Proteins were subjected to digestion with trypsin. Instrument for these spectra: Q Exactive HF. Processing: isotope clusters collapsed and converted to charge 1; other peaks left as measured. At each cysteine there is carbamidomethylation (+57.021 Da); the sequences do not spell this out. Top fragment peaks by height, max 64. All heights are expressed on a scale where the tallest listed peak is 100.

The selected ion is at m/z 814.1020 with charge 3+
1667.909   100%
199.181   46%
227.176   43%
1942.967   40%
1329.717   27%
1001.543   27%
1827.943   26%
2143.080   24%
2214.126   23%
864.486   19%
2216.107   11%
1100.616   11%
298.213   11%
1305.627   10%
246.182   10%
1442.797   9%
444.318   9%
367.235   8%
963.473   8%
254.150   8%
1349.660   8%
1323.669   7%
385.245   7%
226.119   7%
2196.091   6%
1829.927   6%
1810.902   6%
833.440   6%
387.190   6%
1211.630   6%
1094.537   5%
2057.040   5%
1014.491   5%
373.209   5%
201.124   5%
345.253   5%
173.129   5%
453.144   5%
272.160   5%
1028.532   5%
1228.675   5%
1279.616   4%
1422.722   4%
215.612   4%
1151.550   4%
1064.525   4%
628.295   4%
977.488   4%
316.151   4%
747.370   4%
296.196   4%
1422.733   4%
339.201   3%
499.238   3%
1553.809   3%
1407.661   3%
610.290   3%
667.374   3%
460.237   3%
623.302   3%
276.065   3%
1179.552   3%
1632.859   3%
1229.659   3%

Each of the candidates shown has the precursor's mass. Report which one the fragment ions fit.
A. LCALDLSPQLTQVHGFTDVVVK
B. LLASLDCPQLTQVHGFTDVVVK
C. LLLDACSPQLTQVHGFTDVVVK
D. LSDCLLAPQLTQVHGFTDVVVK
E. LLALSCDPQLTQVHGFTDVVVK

Final answer: B, LLASLDCPQLTQVHGFTDVVVK. Matched b and y ions per candidate: 11 for A, 19 for B, 13 for C, 13 for D and 16 for E.

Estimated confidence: confident, 99%
Assigned peaks:
173.129  y3^2
199.181  a2
201.124  int SL
226.119  int PQ
227.176  b2
246.182  y2
254.150  int LAS-18
272.160  int LAS
276.065  int DC
298.213  b3
316.151  int SLD
339.201  int PQL
345.253  y3
367.235  b4-18
385.245  b4
387.190  int ASLD
444.318  y4
499.238  int CPQL
667.374  int PQLTQV
864.486  y8
963.473  y17-17^2
1001.543  y9
1028.532  y18^2
1100.616  y10
1228.675  y11
1323.669  b12-17
1329.717  y12
1422.733  b13-17
1442.797  y13
1667.909  y15
1810.902  y16-17
1827.943  y16
1942.967  y17
2143.080  y19
2214.126  y20